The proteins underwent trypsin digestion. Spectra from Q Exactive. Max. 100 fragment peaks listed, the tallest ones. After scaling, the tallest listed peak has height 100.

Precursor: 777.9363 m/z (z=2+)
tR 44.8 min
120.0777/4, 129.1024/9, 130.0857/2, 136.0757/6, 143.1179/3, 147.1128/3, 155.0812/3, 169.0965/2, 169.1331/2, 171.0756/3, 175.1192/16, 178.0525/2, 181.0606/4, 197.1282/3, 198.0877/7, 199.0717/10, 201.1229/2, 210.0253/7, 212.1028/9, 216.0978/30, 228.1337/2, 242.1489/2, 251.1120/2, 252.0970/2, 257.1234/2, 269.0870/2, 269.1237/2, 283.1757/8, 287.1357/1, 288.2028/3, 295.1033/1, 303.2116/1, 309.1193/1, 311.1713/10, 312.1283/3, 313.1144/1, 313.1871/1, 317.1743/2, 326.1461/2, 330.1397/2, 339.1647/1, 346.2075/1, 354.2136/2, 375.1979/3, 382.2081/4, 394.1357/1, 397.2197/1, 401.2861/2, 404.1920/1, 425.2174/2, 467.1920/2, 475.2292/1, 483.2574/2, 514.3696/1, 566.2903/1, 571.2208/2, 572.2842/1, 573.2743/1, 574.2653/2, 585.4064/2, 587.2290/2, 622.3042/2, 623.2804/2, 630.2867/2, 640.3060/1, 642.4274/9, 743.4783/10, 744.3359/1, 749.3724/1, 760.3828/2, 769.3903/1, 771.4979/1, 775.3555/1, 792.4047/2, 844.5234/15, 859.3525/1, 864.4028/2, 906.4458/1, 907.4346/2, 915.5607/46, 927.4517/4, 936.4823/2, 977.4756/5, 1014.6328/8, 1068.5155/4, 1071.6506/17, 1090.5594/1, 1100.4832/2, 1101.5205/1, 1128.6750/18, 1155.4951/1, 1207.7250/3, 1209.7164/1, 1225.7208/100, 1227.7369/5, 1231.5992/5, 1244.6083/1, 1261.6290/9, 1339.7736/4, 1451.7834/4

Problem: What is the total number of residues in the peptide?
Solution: 16 amino acid residues.

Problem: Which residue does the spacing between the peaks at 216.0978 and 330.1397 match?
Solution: Observed 114.0419, residue mass 114.0429, matched to asparagine (N).

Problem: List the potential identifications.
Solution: {"NTNPGGVATTGALLIR": 0.99}

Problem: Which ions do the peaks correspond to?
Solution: 155.0812 internal PG, 175.1192 y1, 198.0877 b2-H2O, 199.0717 b2-NH3, 212.1028 internal NP, 216.0978 b2, 228.1337 internal GVA, 242.1489 internal GAL, 269.1237 internal NPG, 288.2028 y2, 311.1713 internal PGGV, 312.1283 b3-H2O, 313.1144 b3-NH3, 326.1461 internal NPGG, 330.1397 b3, 382.2081 internal PGGVA, 401.2861 y3, 467.1920 b5-NH3, 483.2574 internal PGGVAT, 514.3696 y4, 585.4064 y5, 623.2804 b7-NH3, 640.3060 b7, 642.4274 y6, 743.4783 y7, 844.5234 y8, 915.5607 y9, 1014.6328 y10, 1071.6506 y11, 1128.6750 y12, 1207.7250 y13-H2O, 1225.7208 y13, 1339.7736 y14

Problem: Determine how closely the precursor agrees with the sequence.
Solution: Error +3.5 ppm vs. calculated m/z 777.9336.

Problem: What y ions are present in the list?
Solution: y1, y2, y3, y4, y5, y6, y7, y8, y9, y10, y11, y12, y13 and y14.

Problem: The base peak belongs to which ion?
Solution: Peak m/z 1225.7208 -> y13: the last 13 residues (PGGVATTGALLIR), charge 1+.